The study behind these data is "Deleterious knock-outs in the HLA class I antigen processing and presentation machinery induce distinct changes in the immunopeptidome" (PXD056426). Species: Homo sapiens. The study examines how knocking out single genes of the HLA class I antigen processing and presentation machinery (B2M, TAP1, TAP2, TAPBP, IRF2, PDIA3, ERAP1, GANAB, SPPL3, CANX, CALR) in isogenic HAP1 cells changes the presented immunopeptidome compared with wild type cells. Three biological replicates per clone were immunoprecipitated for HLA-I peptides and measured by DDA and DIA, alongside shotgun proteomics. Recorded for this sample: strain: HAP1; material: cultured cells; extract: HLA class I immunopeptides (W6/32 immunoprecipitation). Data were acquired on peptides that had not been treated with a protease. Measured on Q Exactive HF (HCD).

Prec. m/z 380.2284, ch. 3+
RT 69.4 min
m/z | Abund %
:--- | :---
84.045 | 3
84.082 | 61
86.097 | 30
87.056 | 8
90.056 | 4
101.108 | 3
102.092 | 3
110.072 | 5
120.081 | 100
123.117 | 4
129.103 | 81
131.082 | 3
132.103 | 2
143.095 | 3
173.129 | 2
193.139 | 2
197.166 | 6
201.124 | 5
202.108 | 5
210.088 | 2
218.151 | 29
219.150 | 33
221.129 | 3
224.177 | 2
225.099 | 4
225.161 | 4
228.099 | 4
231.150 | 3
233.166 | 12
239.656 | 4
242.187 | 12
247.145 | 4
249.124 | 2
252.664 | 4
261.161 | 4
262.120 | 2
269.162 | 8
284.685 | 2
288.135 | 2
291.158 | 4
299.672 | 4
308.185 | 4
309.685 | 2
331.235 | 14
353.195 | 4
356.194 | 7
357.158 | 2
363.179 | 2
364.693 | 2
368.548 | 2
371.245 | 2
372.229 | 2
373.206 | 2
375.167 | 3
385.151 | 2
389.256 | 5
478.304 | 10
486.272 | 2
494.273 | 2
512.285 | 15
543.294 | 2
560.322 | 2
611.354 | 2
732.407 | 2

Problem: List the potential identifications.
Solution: KLFNGTFLKA
Match confidence: 0.99

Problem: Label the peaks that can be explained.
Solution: [(90.056, "y1 +A"), (218.151, "y2 +K"), (331.235, "y3 +L"), (478.304, "y4 +F"), (239.656, "y4++"), (242.187, "b2 +KL"), (389.256, "b3 +F"), (560.322, "b5 +NG"), (201.124, "y2-NH3"), (309.685, "y6-H2O++"), (732.407, "y7-H2O"), (224.177, "b2-H2O"), (225.161, "b2-NH3"), (371.245, "b3-H2O"), (372.229, "b3-NH3"), (486.272, "b4-NH3"), (543.294, "b5-NH3"), (101.108, "a1"), (221.129, "int TF-CO"), (233.166, "int LF-CO"), (249.124, "int TF"), (261.161, "int LF"), (262.120, "int FN"), (84.082, "imm(K-NH3)"), (86.097, "imm(L/I)"), (87.056, "imm(N)"), (120.081, "imm(F)")]

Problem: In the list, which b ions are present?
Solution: b2, b3 and b5.